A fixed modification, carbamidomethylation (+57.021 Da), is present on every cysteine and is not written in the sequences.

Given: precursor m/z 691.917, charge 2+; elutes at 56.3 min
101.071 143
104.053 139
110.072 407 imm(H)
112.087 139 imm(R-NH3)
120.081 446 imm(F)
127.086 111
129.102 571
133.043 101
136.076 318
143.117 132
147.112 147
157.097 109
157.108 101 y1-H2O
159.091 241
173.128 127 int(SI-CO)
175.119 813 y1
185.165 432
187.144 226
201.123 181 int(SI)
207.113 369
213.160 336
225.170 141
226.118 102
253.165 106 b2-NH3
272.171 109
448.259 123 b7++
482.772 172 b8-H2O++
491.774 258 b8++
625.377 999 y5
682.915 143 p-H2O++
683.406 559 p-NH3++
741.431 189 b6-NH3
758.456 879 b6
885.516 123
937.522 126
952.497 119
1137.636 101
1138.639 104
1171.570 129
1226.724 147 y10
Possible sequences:
  RLFIIDHSILR [confident]
Chemical formula: C64H107N19O15
Calculated monoisotopic mass: 1381.8194 Da
Backbone bonds with an ion: 5 of 10

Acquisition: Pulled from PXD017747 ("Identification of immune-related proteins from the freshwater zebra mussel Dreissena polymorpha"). Sample source (organism): Dreissena polymorpha. Protease for the digest: trypsin. MS used: Q Exactive HF.